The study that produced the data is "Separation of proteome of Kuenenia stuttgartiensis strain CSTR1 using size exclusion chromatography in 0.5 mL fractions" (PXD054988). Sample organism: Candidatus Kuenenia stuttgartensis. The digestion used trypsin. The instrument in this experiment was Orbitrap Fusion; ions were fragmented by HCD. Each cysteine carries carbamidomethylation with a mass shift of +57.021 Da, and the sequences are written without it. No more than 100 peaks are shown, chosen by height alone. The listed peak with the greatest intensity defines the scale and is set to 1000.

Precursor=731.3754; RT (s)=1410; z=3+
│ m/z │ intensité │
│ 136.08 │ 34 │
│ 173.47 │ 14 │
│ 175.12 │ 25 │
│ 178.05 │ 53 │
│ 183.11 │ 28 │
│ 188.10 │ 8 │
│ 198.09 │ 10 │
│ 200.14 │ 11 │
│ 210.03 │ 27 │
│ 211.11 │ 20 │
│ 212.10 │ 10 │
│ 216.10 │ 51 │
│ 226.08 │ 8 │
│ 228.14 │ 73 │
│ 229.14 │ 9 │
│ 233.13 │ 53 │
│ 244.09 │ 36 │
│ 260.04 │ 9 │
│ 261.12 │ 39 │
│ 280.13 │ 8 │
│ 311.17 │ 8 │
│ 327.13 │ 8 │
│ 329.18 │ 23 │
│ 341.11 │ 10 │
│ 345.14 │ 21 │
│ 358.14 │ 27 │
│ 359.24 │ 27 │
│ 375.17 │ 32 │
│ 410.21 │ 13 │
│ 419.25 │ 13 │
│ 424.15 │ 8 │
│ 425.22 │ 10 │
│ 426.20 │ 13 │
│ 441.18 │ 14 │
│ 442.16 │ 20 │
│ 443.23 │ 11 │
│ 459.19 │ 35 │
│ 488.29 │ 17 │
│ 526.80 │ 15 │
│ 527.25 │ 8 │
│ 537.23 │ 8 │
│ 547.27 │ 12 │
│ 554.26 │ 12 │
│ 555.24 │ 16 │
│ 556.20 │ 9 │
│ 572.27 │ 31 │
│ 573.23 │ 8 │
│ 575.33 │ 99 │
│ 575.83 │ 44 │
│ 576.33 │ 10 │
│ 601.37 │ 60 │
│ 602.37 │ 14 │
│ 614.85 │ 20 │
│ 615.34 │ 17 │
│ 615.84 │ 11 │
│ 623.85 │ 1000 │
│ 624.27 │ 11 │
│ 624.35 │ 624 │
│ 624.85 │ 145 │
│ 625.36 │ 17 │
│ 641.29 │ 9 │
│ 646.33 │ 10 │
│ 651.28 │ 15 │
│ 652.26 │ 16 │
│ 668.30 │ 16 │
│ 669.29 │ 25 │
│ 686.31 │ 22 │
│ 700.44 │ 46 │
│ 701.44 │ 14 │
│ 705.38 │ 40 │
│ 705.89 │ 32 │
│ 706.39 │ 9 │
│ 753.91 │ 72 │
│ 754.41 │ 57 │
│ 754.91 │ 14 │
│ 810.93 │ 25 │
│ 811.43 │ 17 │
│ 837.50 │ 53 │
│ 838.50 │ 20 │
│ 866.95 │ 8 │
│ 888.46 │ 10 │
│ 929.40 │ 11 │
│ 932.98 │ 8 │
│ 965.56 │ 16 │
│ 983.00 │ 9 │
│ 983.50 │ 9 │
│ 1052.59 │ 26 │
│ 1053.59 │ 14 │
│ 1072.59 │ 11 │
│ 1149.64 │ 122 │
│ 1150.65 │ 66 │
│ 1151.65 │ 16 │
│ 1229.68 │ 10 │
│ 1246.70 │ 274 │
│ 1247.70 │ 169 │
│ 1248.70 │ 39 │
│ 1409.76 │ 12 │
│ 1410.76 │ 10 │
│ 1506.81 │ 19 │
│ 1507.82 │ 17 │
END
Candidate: LNTNENPYPPSQHVLEAIR
Posterior probability: 99%
Modified residues: none | Monoisotopic mass: 2191.1022 Da | Precursor error: +1.0 ppm | Share of listed intensity explained: 92% | Bond coverage: 16 of 18 | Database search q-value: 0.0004 | Neutral mass: 2191.104 Da | Order not fixed by the main ion series: L1-N2, A17-I18
Peaks accounted for: y1 at 175.12 | y3 at 359.24 | y4 at 488.29 | y5 at 601.37 | y6 at 700.44 | y7 at 837.50 | y7++ at 419.25 | y8 at 965.56 | y9 at 1052.59 | y9++ at 526.80 | y10 at 1149.64 | y10++ at 575.33 | y11 at 1246.70 | y11++ at 623.85 | y12 at 1409.76 | y12++ at 705.38 | y13 at 1506.81 | y13++ at 753.91 | y14++ at 810.93 | y17++ at 983.00 | b2 at 228.14 | b3 at 329.18 | b4 at 443.23 | b5 at 572.27 | b6 at 686.31 | y11-NH3 at 1229.68 | y11-H2O++ at 614.85 | y15-NH3++ at 866.95 | b2-NH3 at 211.11 | b3-H2O at 311.17 | b4-H2O at 425.22 | b4-NH3 at 426.20 | b5-H2O at 554.26 | b5-NH3 at 555.24 | b6-H2O at 668.30 | b6-NH3 at 669.29 | b8-NH3 at 929.40 | a2 at 200.14 | int NT-CO at 188.10 | int NT-H2O at 198.09 | int NP at 212.10 | int NT at 216.10 | int NE-H2O at 226.08 | int PY-CO at 233.13 | int NE at 244.09 | int PY at 261.12 | int TNE-H2O at 327.13 | int TNE at 345.14 | int NEN at 358.14 | int NPY at 375.17 | int PPSQ at 410.21 | int NTNE at 459.19 | int PPSQH at 547.27 | int PPSQHV at 646.33 | Imm-Y at 136.08 | b2 isotope at 229.14 | y10++ isotope at 575.83 | y10++ 2nd isotope at 576.33 | y5 isotope at 602.37 | y11++ isotope at 624.35 | y11++ 2nd isotope at 624.85 | y11++ 3rd isotope at 625.36 | y6 isotope at 701.44 | y12++ isotope at 705.89 | y12++ 2nd isotope at 706.39 | y13++ isotope at 754.41 | y13++ 2nd isotope at 754.91 | y14++ isotope at 811.43 | y7 isotope at 838.50 | y17++ isotope at 983.50 | y9 isotope at 1053.59 | y10 isotope at 1150.65 | y10 2nd isotope at 1151.65 | y11 isotope at 1247.70 | y11 2nd isotope at 1248.70 | y12 isotope at 1410.76 | y13 isotope at 1507.82